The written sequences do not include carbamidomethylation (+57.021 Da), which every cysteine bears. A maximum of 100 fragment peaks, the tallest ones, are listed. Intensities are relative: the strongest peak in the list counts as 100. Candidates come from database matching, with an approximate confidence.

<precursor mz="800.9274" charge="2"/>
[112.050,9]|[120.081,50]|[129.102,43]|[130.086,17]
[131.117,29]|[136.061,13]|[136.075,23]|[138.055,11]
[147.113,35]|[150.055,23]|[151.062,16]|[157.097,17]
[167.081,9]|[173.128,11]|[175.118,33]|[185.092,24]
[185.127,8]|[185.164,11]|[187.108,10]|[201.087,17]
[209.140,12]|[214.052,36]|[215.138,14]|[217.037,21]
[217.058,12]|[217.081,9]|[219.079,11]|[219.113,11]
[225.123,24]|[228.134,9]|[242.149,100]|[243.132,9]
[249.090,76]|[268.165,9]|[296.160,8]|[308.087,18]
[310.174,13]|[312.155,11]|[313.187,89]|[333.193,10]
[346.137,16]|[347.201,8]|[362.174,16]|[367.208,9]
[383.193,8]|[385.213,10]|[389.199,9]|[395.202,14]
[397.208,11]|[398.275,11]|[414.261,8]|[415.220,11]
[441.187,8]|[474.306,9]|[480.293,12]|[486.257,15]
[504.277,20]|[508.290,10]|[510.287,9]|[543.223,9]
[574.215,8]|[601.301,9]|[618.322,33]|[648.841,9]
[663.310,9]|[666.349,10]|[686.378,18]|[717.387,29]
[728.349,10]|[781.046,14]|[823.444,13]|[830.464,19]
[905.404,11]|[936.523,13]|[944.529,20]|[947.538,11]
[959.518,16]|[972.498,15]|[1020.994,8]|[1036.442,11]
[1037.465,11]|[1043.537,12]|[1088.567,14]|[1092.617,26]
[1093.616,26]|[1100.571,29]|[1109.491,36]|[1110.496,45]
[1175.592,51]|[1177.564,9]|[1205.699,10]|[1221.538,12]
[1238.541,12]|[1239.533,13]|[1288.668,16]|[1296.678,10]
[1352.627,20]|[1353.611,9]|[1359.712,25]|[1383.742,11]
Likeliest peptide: LQAISEELVNTQQK 99%
Formula: C68H117N19O25 | Intensity explained: 30% | Bonds covered: 10 of 13 | Protein match: Golgin subfamily A member 4 isoform X1 (golga4, A0A8M2B3Z8) | Location: 1164-1177 | Measured neutral mass: 1599.840 Da | Stretches of unproven order: L1-Q2, T11-Q13
Ions assigned: b2 = 242.149 | b3 = 313.187 | y10 = 1175.592 | y1-H2O = 129.102 | y1 = 147.113 | y5 = 618.322 | y6 = 717.387 | y12 = 1359.712 | b2-NH3 = 225.123 | y4 = 504.277 | y7 = 830.464 | y1-NH3 = 130.086 | y11 = 1288.668 | y8 = 959.518 | y9 = 1088.567 | y5-NH3 = 601.301 | b3-NH3 = 296.160

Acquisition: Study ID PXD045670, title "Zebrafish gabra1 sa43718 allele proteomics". The analysed material came from Danio rerio. Experimental condition: material: whole brain homogenate. Enzyme: trypsin. Data were collected on Q Exactive.